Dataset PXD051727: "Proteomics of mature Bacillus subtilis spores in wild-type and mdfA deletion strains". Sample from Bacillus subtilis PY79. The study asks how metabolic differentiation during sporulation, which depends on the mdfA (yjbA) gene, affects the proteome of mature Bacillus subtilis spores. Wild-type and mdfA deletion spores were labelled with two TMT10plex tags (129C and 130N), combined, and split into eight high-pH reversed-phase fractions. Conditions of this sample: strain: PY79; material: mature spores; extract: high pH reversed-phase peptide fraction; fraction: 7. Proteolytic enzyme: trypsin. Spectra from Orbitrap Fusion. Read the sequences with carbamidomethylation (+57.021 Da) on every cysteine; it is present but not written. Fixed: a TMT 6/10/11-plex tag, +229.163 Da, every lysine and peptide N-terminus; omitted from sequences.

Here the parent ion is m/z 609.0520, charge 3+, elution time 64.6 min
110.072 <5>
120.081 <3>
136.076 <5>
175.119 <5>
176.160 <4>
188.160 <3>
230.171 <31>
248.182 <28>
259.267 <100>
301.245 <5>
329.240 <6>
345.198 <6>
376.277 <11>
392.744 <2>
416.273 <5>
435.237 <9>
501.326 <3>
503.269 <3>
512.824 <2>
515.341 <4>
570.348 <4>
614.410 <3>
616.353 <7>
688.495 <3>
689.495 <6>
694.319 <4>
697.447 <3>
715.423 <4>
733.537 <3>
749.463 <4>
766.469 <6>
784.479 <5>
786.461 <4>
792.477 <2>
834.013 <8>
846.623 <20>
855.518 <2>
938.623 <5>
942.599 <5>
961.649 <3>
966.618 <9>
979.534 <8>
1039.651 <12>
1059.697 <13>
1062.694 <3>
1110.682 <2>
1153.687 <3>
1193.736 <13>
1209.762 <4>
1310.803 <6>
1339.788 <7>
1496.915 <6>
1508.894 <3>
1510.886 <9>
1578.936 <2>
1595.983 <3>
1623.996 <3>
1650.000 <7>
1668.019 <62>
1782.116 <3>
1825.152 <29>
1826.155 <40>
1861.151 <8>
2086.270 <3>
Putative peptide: VSVTFTDIKK (confidence 90%)
Calculated mass: 1824.1329 Da
Precursor mass error: +0.7 ppm
Explained intensity: 31%
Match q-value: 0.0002
Species: Bacillus subtilis
Measured neutral mass: 1824.134 Da
Fragment matches:
110.072 <5> "unassigned"
120.081 <3> "F immonium"
136.076 <5> "unassigned"
175.119 <5> "unassigned"
176.160 <4> "unassigned"
188.160 <3> "unassigned"
230.171 <31> "intact tag"
248.182 <28> "unassigned"
259.267 <100> "unassigned"
301.245 <5> "a1"
329.240 <6> "b1"
345.198 <6> "unassigned"
376.277 <11> "y1"
392.744 <2> "unassigned"
416.273 <5> "b2"
435.237 <9> "unassigned"
501.326 <3> "unassigned"
503.269 <3> "unassigned"
512.824 <2> "unassigned"
515.341 <4> "b3"
570.348 <4> "unassigned"
614.410 <3> "unassigned"
616.353 <7> "unassigned"
688.495 <3> "unassigned"
689.495 <6> "unassigned"
694.319 <4> "unassigned"
697.447 <3> "unassigned"
715.423 <4> "unassigned"
733.537 <3> "y2"
749.463 <4> "unassigned"
766.469 <6> "unassigned"
784.479 <5> "unassigned"
786.461 <4> "unassigned"
792.477 <2> "unassigned"
834.013 <8> "unassigned"
846.623 <20> "y3"
855.518 <2> "unassigned"
938.623 <5> "unassigned"
942.599 <5> "unassigned"
961.649 <3> "y4"
966.618 <9> "unassigned"
979.534 <8> "b7"
1039.651 <12> "unassigned"
1059.697 <13> "unassigned"
1062.694 <3> "y5"
1110.682 <2> "unassigned"
1153.687 <3> "unassigned"
1193.736 <13> "unassigned"
1209.762 <4> "y6"
1310.803 <6> "y7"
1339.788 <7> "unassigned"
1496.915 <6> "y9"
1508.894 <3> "unassigned"
1510.886 <9> "unassigned"
1578.936 <2> "unassigned"
1595.983 <3> "unassigned"
1623.996 <3> "unassigned"
1650.000 <7> "unassigned"
1668.019 <62> "unassigned"
1782.116 <3> "unassigned"
1825.152 <29> "parent"
1826.155 <40> "parent 13C"
1861.151 <8> "unassigned"
2086.270 <3> "unassigned"